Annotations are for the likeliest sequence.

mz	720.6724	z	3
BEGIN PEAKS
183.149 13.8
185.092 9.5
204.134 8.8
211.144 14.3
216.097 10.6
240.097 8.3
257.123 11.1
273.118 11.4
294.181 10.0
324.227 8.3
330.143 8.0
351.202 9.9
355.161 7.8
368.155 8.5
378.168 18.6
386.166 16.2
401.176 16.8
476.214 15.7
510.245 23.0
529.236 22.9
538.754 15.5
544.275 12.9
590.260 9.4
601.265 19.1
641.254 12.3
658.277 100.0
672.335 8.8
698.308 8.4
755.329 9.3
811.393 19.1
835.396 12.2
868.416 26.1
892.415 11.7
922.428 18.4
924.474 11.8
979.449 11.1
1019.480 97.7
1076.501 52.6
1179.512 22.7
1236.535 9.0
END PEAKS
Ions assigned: y2 +FK = 294.181, y4 +SY = 544.275, y5 +Q = 672.335, y6 +Y = 835.396, y7 +S = 922.428, y8 +P = 1019.480, y8++ = 510.245, y9 +C[Carbamidomethyl] = 1179.512, y9++ = 590.260, b2 +[Carbamidomethyl]-SQ = 273.118, b3 +Q = 401.176, b4 +Q = 529.236, b5 +E = 658.277, b6 +P = 755.329, b7 +L = 868.416, b5-NH3 = 641.254, internal PL-CO = 183.149, internal PS = 185.092, internal PL = 211.144, internal QS = 216.097, internal QQ = 257.123, internal PLL = 324.227, internal QEP = 355.161, internal QQE-H2O = 368.155, internal QQE = 386.166, internal PSYQ = 476.214
Candidate peptides:
1. [Carbamidomethyl]-SQQQEPLLC[Carbamidomethyl]PSYQSYFK 75%
Neutral mass: 2158.995 Da

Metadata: Species of origin: Homo sapiens. Proteolysis was carried out with trypsin. Instrument used: Q Exactive. Fragmentation used: HCD.